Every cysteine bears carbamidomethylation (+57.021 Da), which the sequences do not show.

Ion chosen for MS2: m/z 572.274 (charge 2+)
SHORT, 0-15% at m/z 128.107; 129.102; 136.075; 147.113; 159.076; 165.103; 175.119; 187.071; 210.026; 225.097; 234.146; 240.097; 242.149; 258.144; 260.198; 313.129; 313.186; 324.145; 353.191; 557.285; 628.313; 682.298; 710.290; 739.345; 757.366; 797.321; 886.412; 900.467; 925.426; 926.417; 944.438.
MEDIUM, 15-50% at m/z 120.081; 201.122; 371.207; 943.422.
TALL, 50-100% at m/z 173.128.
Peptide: SLGEEAWHSK
Chance of being right: 99%
Modifications: none
Bond coverage: 8 of 9
Organism: Rattus norvegicus
Neutral mass: 1142.533 Da
Residues whose order the peaks leave open: S1-L2
Peak labels: 147.11 [y1], 234.15 [y2], 371.21 [y3], 557.29 [y4], 628.31 [y5], 757.37 [y6], 886.41 [y7], 943.42 [y8], 201.12 [b2], 258.14 [b3], 129.10 [y1-H2O], 353.19 [y3-H2O], 739.35 [y6-H2O], 925.43 [y8-H2O], 926.42 [y8-NH3], 173.13 [a2], 159.08 [internal-GE-CO], 187.07 [internal-GE], 324.15 [internal-WH]

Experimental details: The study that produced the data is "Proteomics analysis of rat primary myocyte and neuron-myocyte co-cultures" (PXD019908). The biological material was derived from Rattus norvegicus. Sample details: material: neonatal cardiomyocyte and sympathetic neuron co-culture cells; treatment: co-culture with sympathetic stellate neurons. Digested with trypsin. Measurements were performed with Q Exactive as the instrument.